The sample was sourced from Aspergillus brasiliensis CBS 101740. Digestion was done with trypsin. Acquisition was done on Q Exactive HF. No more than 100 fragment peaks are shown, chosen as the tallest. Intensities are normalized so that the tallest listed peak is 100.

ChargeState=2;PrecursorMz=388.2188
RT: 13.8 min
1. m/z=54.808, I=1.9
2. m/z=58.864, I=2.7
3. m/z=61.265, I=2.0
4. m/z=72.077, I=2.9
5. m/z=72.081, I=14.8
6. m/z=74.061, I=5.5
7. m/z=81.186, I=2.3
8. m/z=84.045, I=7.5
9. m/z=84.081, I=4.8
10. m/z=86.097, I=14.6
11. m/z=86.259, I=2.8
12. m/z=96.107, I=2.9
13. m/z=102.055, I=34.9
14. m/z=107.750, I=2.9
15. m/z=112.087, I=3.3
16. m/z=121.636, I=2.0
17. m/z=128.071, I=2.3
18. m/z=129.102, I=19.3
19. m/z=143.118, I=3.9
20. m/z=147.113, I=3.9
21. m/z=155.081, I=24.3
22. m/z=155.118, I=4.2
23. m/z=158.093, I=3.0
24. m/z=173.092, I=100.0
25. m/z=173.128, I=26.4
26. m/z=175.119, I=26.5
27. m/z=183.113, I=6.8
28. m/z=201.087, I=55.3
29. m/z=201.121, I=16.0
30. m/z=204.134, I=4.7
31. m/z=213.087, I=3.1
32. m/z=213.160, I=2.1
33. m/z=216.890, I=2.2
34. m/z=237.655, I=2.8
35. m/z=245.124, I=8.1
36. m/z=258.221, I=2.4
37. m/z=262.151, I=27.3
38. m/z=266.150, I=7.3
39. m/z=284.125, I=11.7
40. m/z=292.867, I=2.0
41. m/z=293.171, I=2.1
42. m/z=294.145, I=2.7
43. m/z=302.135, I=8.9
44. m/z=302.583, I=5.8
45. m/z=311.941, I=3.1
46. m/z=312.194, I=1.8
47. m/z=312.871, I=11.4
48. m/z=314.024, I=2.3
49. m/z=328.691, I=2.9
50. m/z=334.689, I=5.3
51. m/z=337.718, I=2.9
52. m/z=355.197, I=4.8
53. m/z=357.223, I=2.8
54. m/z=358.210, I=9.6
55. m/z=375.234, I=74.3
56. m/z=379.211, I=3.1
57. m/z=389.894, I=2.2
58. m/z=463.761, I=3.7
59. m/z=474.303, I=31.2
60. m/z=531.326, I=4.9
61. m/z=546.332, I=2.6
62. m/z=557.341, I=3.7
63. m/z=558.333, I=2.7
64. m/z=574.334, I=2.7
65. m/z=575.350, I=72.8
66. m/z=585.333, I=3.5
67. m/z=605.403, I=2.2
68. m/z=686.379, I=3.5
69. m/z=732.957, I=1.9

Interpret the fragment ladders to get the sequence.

The neutral mass is 774.423 Da for the 2+ precursor at m/z 388.2188.

y series (read from the C-terminus; start 19.018, water plus a proton):
y1 175.119: +156.101 = R
y2 262.151: +87.032 = S
y3 375.234: +113.083 = L/I
y4 474.303: +99.069 = V
y5 575.350: +101.047 = T
Whole peptide (MH+) minus the last y ion: 200.08 = maybe A + E; order not shown

b ions: N-terminus first, starting mass one proton (1.007):
b2 201.087: +200.080 = maybe A + E; order not shown
b3 302.135: +101.048 = T

These singly charged ions give only part of the sequence: <gap 200.080>TVLSR. I and L are not distinguished.

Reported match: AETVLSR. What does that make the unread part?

200.080 Da is AE, whose residues add up to 200.080.
The peptide's calculated mass is 774.424 Da.

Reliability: 99%
Fragment ions: immonium V at 72.08, immonium T at 74.06, immonium E-H2O at 84.05, immonium L/I at 86.10, immonium E at 102.06, immonium R-NH3 at 112.09, y(1)-NH3 at 158.09, a(2) at 173.09, internal TV-CO at 173.13, y(1) at 175.12, internal TV-H2O at 183.11, b(2) at 201.09, internal TV at 201.12, internal VL at 213.16, y(4)^2 at 237.66, y(2)-NH3 at 245.12, y(2) at 262.15, b(3)-H2O at 284.13, b(3) at 302.14, y(3)-H2O at 357.22, y(3)-NH3 at 358.21, y(3) at 375.23, parent-H2O^2 at 379.21, y(4) at 474.30, y(5)-H2O at 557.34, y(5) at 575.35, y(6)-H2O at 686.38